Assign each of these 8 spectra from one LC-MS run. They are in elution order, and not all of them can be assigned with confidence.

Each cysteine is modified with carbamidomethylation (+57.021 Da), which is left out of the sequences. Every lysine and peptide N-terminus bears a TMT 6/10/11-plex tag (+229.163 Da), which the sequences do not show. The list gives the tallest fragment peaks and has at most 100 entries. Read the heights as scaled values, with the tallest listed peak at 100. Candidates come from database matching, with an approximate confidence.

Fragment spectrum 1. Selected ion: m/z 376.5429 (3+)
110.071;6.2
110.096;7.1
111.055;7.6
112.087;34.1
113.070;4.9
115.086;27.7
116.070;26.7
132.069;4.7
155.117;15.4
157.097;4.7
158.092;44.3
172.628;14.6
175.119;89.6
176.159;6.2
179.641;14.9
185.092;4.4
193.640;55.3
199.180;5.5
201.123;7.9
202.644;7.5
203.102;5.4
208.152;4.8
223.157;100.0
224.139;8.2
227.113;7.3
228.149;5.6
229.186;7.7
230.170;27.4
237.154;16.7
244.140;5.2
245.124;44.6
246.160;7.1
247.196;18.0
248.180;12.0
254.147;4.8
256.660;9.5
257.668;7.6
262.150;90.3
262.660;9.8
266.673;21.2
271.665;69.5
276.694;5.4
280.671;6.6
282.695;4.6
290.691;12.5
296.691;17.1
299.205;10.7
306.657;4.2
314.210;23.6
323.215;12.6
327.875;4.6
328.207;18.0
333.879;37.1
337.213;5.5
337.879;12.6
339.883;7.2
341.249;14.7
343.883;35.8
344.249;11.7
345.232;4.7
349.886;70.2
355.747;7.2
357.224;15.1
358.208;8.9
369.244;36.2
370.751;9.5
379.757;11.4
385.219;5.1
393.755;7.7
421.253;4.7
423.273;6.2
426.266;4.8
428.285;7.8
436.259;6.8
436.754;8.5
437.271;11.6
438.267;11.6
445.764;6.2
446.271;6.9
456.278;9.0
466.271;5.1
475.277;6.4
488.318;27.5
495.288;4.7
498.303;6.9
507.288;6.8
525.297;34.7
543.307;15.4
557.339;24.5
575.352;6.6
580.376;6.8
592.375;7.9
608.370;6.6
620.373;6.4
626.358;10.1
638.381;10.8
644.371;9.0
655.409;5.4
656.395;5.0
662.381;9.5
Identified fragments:
- y1+, 175.119
- y2+, 262.150
- y4+, 488.318
- b1++, 193.640
- b2++, 237.154
- y1-NH3+, 158.092
- y2-H2O+, 244.140
- y2-NH3+, 245.124
- y3-H2O+, 357.224
- y3-NH3+, 358.208
- y5-H3PO4+, 557.339
- y6-H3PO4+, 644.371
- b2-NH3+, 456.278
- b2-H2O++, 228.149
- b3-H3PO4++, 271.665
- b4-H3PO4+, 655.409
- b4-H3PO4++, 328.207
- precursor-H3PO4+++, 343.883
- R-NH3 immonium, 112.087
- cleaved tag, 230.170
Possible identities:
1) RSS(+79.97)LLSR, more likely than not, 80%
2) RS(+79.97)SLLSR, less likely, 15%

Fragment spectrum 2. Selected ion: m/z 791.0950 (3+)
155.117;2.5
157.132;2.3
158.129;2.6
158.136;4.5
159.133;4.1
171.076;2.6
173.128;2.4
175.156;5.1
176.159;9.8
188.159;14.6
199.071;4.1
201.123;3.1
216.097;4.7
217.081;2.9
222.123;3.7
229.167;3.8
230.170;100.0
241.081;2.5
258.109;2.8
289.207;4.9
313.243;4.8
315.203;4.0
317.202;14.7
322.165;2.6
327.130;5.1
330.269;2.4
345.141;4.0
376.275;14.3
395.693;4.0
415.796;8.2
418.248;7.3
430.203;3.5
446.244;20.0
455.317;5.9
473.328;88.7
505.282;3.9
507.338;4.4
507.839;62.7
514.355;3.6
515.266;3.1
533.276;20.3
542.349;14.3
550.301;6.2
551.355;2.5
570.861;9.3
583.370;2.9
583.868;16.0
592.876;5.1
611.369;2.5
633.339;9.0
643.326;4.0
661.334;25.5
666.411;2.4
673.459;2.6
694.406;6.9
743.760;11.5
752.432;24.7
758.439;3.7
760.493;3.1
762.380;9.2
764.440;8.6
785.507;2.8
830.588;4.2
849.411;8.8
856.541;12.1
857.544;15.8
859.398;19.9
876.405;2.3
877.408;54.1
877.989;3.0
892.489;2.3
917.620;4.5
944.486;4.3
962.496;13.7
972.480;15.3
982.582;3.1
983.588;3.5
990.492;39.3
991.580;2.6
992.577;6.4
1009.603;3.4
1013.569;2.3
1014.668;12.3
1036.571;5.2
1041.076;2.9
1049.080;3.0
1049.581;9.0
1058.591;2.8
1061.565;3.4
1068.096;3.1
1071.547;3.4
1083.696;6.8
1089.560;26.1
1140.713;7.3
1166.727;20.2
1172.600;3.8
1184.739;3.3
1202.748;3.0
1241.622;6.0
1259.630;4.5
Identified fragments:
- y1+, 376.275
- y2+, 473.328
- y3+, 830.588
- y3++, 415.796
- y4+, 917.620
- y5+, 1014.668
- y5++, 507.839
- b1+, 317.202
- b2+, 446.244
- b3+, 533.276
- b4+, 661.334
- b6+, 877.408
- b7+, 990.492
- b8+, 1089.560
- y2-H2O+, 455.317
- y6-H3PO4+, 1083.696
- y6-H3PO4++, 542.349
- y7-H3PO4+, 1184.739
- y7-H3PO4++, 592.876
- b3-H2O+, 515.266
- b4-H2O+, 643.326
- b6-H2O+, 859.398
- b7-H2O+, 972.480
- b8-H2O+, 1071.547
- b9-H2O+, 1172.600
- b10-H3PO4+, 1259.630
- a1+, 289.207
- a2+, 418.248
- a3+, 505.282
- a4+, 633.339
- a6+, 849.411
- a7+, 962.496
- a8+, 1061.565
- precursor-H3PO4+++, 758.439
- SL-CO internal, 173.128
- ES-H2O internal, 199.071
- SL internal, 201.123
- SQ internal, 216.097
- ES internal, 217.081
- QE internal, 258.109
- ESQ-H2O internal, 327.130
- ESQ internal, 345.141
- cleaved tag, 230.170
Possible identities:
1) SESQESLVTS(+79.97)PSKPK, highly likely, 95%
Modified residues: phosphorylation on S10 | Elemental formula: C91[13C]12H175N21[15N]3O36P | Residues whose order the peaks leave open: E5-S6, T9-S10

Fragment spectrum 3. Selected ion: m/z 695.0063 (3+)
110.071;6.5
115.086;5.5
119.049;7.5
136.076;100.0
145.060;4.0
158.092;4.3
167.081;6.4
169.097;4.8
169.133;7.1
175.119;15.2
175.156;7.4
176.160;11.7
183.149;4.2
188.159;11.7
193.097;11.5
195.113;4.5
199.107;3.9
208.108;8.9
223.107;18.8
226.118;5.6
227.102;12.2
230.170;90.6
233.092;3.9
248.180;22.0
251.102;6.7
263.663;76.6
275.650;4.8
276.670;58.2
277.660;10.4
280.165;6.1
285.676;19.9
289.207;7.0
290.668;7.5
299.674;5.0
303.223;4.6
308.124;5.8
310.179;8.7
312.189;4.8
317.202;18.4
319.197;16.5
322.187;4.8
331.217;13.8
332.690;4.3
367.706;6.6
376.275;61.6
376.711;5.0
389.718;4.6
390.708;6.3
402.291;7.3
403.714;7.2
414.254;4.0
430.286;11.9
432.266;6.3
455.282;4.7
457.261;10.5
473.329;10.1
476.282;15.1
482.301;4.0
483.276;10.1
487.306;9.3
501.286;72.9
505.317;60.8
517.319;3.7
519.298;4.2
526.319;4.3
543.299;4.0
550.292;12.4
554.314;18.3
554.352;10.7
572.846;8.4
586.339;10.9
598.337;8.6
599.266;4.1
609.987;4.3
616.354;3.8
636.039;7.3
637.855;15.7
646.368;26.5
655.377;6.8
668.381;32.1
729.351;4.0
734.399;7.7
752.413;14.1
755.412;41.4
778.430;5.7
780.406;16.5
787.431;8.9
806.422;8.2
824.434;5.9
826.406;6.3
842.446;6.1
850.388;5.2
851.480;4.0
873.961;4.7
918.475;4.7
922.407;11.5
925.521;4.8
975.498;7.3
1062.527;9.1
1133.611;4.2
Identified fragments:
- y1+, 376.275
- y2+, 505.317
- y3+, 668.381
- y4+, 755.412
- y5+, 918.475
- y6+, 975.498
- y7+, 1062.527
- b1+, 331.217
- b2+, 432.266
- b3+, 599.266
- b6+, 922.407
- y2-H2O+, 487.306
- b2-H2O+, 414.254
- b3-H3PO4+, 501.286
- b4-H3PO4+, 598.337
- b6-H3PO4+, 824.434
- a1+, 303.223
- SGY internal, 308.124
- Y immonium, 136.076
- cleaved tag, 230.170
Possible identities:
1) TTS(+79.97)PPEVSGYSYEK, highly likely, 95%
Modified residues: phosphorylation on S3 | Elemental formula: C84[13C]8H142N17[15N]2O33P | Residues whose order the peaks leave open: P4-E6

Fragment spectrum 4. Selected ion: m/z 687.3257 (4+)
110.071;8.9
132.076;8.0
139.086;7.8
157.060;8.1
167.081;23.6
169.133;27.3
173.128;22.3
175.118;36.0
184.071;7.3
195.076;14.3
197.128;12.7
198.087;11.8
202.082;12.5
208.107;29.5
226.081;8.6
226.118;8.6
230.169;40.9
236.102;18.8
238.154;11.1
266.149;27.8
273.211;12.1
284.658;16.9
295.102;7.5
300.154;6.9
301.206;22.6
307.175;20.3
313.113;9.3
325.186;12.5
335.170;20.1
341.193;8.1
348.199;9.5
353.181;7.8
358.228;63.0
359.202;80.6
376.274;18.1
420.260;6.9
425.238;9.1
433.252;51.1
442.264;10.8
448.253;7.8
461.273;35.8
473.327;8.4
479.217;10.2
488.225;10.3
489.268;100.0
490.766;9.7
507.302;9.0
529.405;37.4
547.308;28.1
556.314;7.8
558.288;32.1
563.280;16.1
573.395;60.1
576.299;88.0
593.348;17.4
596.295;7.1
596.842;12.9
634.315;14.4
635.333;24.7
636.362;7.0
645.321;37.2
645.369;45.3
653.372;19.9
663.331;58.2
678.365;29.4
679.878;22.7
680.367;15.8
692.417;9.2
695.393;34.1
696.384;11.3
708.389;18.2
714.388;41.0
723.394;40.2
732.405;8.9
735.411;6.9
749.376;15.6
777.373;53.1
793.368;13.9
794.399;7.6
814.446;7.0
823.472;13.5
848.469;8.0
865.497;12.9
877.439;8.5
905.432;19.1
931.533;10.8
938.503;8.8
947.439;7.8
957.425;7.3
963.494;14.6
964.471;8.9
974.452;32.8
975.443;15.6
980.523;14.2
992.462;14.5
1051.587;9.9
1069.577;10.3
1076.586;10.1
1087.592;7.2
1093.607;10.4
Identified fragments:
- y1+, 175.118
- y3+, 359.202
- y6+, 793.368
- y10++, 596.295
- b1+, 301.206
- b2+, 358.228
- b3+, 489.268
- b4+, 576.299
- b5+, 663.331
- b6+, 777.373
- b7+, 905.432
- b8+, 992.462
- y3-H2O+, 341.193
- y6-H3PO4+, 695.393
- y6-H3PO4++, 348.199
- y8-H3PO4+, 865.497
- y8-H3PO4++, 433.252
- y9-H3PO4+, 980.523
- y9-H3PO4++, 490.766
- y10-H3PO4+, 1093.607
- y10-H3PO4++, 547.308
- y11-H3PO4++, 596.842
- y12-H3PO4++, 645.369
- b4-H2O+, 558.288
- b5-H2O+, 645.321
- b8-H2O+, 974.452
- b8-NH3+, 975.443
- a1+, 273.211
- a3+, 461.273
- a5+, 635.333
- a6+, 749.376
- a7+, 877.439
- a8+, 964.471
- PV-CO internal, 169.133
- SN-H2O internal, 184.071
- PV internal, 197.128
- SN internal, 202.082
- LDA internal, 300.154
- PVLD internal, 425.238
- cleaved tag, 230.169
Possible identities:
1) AGMSSNQSISS(+79.97)PVLDAVPRT(+79.97)PSR, more likely than not, 70%
2) AGMSSNQSIS(+79.97)SPVLDAVPRT(+79.97)PSR, less likely, 25%

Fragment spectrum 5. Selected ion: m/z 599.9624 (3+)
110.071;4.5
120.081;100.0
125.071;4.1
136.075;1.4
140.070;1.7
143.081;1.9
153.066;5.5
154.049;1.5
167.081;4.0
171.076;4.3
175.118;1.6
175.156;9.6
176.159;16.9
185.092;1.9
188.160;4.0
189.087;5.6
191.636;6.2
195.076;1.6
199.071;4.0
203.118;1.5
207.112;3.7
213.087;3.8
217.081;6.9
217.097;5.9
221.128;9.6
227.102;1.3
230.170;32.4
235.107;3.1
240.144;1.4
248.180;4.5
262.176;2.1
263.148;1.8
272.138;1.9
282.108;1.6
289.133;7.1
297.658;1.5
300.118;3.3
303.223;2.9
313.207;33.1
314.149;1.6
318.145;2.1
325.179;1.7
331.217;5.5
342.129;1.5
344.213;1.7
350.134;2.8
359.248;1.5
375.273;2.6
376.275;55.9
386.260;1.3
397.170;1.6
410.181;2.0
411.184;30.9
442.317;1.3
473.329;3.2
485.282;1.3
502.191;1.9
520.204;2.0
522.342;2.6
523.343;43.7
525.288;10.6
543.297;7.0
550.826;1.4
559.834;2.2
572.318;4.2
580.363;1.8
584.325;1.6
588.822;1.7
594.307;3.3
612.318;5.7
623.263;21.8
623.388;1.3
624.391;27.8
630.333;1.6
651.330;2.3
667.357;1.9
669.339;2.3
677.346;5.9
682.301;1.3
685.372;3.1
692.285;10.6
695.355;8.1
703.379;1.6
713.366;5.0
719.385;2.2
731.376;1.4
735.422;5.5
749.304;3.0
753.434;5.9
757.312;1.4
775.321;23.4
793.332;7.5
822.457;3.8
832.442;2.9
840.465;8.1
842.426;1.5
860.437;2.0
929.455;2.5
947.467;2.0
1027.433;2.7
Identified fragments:
- y1+, 376.275
- y2+, 523.343
- y2++, 262.176
- y3+, 624.391
- y4+, 753.434
- y5+, 840.465
- b1+, 411.184
- b3+, 623.263
- y1-NH3+, 359.248
- y4-H2O+, 735.422
- y5-H2O+, 822.457
- b3-H3PO4+, 525.288
- b4-H3PO4+, 612.318
- b4-H2O+, 692.285
- b5-H3PO4+, 713.366
- b5-H2O+, 793.332
- b6-H3PO4+, 860.437
- b7-H3PO4+, 947.467
- b7-H2O+, 1027.433
- ST-H2O internal, 171.076
- PD-CO internal, 185.092
- ST internal, 189.087
- SE-H2O internal, 199.071
- FS-CO internal, 207.112
- PD internal, 213.087
- SE internal, 217.081
- FS-H2O internal, 217.097
- FS internal, 235.107
- PDS-H2O internal, 282.108
- PDS internal, 300.118
- F immonium, 120.081
- cleaved tag, 230.170
Possible identities:
1) T(+79.97)PDSTFSETFK, almost certain, 99%
Modified residues: phosphorylation on T1 | Elemental formula: C72[13C]8H123N14[15N]2O28P | Residues whose order the peaks leave open: P2-D3, S4-F6

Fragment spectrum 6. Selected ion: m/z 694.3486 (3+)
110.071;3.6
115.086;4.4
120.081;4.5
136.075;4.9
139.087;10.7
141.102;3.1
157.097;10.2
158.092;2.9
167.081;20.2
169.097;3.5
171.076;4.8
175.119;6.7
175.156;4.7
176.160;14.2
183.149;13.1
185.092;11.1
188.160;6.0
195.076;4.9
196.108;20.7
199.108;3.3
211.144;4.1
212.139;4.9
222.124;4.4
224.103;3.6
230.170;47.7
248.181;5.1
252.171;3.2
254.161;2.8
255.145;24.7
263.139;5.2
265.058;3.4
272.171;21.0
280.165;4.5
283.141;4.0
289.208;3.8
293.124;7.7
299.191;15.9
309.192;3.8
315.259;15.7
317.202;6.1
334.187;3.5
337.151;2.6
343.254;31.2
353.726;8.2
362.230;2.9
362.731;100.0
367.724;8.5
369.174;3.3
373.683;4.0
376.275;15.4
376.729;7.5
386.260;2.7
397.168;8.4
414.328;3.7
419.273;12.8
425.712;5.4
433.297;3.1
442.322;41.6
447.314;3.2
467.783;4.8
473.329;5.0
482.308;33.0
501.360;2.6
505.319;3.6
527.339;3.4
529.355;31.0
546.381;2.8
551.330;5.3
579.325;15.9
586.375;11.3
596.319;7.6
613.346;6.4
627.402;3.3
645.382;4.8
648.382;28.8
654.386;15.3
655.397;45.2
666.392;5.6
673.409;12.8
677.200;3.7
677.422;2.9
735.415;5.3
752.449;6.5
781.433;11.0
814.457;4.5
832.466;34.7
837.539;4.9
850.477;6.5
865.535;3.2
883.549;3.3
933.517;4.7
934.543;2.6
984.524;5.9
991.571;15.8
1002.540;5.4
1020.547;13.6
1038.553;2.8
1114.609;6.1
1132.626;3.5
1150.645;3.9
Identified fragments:
- y1+, 175.119
- y2+, 272.171
- y4+, 482.308
- y6++, 373.683
- b1+, 343.254
- b2+, 442.322
- b3+, 529.355
- b4+, 586.375
- y1-NH3+, 158.092
- y2-H2O+, 254.161
- y2-NH3+, 255.145
- y5-H3PO4+, 551.330
- y6-H3PO4+, 648.382
- y7-H3PO4+, 735.415
- y8-H3PO4+, 832.466
- y9-H3PO4+, 933.517
- y10-H3PO4+, 1020.547
- b5-H3PO4+, 655.397
- b6-H3PO4+, 752.449
- b7-H3PO4+, 865.535
- a1+, 315.259
- a2+, 414.328
- a3+, 501.360
- cleaved tag, 230.170
Possible identities:
1) IVSGS(+79.97)PISTPSPS(+79.97)PLPR, about even, 55%
2) IVSGS(+79.97)PIST(+79.97)PSPSPLPR, less likely, 25%
3) IVSGS(+79.97)PISTPS(+79.97)PSPLPR, less likely, 15%

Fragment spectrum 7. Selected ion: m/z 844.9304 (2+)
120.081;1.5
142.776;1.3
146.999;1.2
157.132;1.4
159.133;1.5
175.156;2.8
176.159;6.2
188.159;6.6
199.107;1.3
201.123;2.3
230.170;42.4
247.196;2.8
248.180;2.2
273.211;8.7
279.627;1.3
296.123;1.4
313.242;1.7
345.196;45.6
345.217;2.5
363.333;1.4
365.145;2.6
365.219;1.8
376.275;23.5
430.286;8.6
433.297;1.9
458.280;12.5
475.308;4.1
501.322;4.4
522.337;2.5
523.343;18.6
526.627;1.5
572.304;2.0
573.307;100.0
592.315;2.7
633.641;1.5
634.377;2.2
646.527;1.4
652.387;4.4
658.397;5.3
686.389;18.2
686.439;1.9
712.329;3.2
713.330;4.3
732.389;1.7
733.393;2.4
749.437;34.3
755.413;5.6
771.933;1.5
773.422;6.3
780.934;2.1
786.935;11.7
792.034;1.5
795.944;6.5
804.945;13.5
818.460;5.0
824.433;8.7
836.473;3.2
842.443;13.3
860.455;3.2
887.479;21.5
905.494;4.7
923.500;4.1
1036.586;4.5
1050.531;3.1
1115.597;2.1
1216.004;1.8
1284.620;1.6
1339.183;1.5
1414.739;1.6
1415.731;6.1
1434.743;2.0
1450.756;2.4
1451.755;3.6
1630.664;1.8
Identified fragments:
- y1+, 376.275
- y2+, 523.343
- y3+, 652.387
- y4+, 749.437
- b1+, 345.196
- b2+, 458.280
- b3+, 573.307
- b4+, 686.389
- b5+, 773.422
- y3-H2O+, 634.377
- y5-H3PO4+, 818.460
- y6-H3PO4+, 905.494
- b5-H2O+, 755.413
- b6-H3PO4+, 842.443
- a2+, 430.286
- a4+, 658.397
- precursor-H3PO4++, 795.944
- IS internal, 201.123
- F immonium, 120.081
- cleaved tag, 230.170
Possible identities:
1) DIDISS(+79.97)PEFK, highly likely, 95%
Modified residues: phosphorylation on S6 | Elemental formula: C67[13C]8H120N13[15N]2O26P | Residues whose order the peaks leave open: none

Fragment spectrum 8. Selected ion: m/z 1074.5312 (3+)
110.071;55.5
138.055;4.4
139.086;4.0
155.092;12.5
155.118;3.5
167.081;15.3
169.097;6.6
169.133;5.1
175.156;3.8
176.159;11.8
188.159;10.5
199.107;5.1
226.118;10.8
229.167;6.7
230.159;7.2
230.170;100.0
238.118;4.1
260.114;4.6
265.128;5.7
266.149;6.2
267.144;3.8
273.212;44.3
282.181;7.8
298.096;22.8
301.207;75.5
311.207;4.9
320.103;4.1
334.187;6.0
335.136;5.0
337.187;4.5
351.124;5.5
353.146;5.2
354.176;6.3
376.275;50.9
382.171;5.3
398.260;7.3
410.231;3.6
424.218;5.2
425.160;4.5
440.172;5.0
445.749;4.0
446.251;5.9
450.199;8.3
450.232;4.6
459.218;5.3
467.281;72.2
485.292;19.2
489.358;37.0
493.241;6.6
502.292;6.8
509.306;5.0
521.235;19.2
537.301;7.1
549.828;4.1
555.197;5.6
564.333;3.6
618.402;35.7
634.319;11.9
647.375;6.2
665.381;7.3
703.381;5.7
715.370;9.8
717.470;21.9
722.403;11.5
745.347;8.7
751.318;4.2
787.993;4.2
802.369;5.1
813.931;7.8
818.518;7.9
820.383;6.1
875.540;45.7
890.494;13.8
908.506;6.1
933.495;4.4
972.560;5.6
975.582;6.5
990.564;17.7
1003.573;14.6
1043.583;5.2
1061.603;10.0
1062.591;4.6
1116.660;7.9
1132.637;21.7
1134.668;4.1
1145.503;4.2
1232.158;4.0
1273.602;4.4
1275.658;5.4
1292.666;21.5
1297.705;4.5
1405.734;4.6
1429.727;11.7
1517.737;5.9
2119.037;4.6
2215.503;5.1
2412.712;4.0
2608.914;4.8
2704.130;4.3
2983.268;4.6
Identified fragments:
- y1+, 376.275
- y2+, 489.358
- y3+, 618.402
- y4+, 717.470
- y5+, 818.518
- y6+, 875.540
- y7+, 990.564
- y8+, 1061.603
- y9+, 1132.637
- y10+, 1292.666
- y11++, 715.370
- b1+, 301.207
- b2+, 398.260
- b3+, 485.292
- b6+, 820.383
- b13+, 1429.727
- y7-H2O+, 972.560
- y8-H2O+, 1043.583
- b3-H2O+, 467.281
- b4-H2O+, 564.333
- b5-H3PO4+, 665.381
- b5-H2O+, 745.347
- b6-H3PO4+, 722.403
- b6-H2O+, 802.369
- b8-H3PO4+, 890.494
- b9-H3PO4+, 1003.573
- b10-H3PO4+, 1116.660
- a1+, 273.212
- PA internal, 169.097
- GPA internal, 226.118
- PAL internal, 282.181
- HC internal, 298.096
- PVH internal, 334.187
- HCAA internal, 440.172
- H immonium, 110.071
- cleaved tag, 230.170
Possible identities:
1) APSPT(+79.97)GPALISGAS(+79.97)PVHCAADGTVELK, about even, 40%
2) APS(+79.97)PTGPALISGAS(+79.97)PVHCAADGTVELK, less likely, 30%
3) APSPT(+79.97)GPALIS(+79.97)GASPVHCAADGTVELK, less likely, 15%
4) APS(+79.97)PTGPALIS(+79.97)GASPVHCAADGTVELK, less likely, 10%

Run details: The sample originates from Homo sapiens. Experimental condition: material: biliary tract cancer cells; strain: KKU-213; time: 30 min; extract: Fe(III)-IMAC phosphopeptide enrichment. Proteins were subjected to digestion with trypsin. Acquired on Q Exactive.